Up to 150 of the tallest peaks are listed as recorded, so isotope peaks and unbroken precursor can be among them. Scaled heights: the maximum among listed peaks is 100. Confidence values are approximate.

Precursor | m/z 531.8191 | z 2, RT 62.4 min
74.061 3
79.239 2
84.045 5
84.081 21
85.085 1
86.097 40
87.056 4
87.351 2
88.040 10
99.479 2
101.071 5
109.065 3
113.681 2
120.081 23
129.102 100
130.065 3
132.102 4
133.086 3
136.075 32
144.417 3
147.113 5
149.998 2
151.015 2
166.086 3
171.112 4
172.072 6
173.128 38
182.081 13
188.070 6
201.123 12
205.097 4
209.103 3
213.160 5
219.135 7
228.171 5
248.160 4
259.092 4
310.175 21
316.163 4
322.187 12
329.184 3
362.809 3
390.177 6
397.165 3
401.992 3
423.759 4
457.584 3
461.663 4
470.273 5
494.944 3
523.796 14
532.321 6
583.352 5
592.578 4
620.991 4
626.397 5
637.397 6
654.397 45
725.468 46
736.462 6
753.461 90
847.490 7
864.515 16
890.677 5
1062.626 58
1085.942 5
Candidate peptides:
- RALELAVKY: very likely, 95%
Modified residues: none; Molecular formula: C49H83N13O13; Precursor error: +0.3 ppm; Share of listed intensity explained: 49%; Bond coverage: 5 of 8; Source protein: Intraflagellar transport protein 80 homolog (IFT80, Q9P2H3); Position in protein: 700-708; Neutral mass: 1061.624 Da; Order not shown by the fragments: R1-E4
Peak labels: 182.081 -> y1, 310.175 -> y2, 470.273 -> b4, 583.352 -> b5, 654.397 -> b6, 753.461 -> b7, 626.397 -> a6, 725.468 -> a7, 1062.626 -> precursor, 84.045 -> Imm-E-H2O, 84.081 -> Imm-K-NH3, 86.097 -> Imm-L/I, 136.075 -> Imm-Y, 85.085 -> Imm-K-NH3 isotope

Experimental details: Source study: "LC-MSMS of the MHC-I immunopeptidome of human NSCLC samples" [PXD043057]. Sample species: Homo sapiens. Recorded for this sample: material: lung tumor tissue; clinical group: non-small cell lung carcinoma; extract: MHC class I immunoprecipitation (W6/32), eluted peptides. Prep note: protease digestion skipped. The measurements were made on orbitrap.